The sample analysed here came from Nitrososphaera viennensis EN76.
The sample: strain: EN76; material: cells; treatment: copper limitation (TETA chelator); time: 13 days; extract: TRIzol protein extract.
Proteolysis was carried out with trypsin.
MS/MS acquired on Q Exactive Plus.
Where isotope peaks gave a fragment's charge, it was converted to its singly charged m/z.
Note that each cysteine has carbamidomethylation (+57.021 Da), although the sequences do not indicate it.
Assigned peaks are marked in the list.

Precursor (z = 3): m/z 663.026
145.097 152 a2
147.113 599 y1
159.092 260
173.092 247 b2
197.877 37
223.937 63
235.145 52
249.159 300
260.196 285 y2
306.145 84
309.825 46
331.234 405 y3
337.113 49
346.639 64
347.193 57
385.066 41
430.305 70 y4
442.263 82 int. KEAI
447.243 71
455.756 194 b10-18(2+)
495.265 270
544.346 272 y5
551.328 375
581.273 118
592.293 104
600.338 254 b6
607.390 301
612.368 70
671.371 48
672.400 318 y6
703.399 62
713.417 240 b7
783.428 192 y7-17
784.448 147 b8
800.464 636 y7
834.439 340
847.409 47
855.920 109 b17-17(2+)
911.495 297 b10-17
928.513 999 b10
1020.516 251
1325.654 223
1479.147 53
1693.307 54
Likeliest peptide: TAVKEAIASGMQQQNVALK
Conf.: 0.99
Other contenders: none
Mods: none
Chemical formula: C84H147N25O28S
Theoretical neutral mass: 1986.0568 Da
Explained intensity: 61%
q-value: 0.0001
Taxon: Nitrososphaera viennensis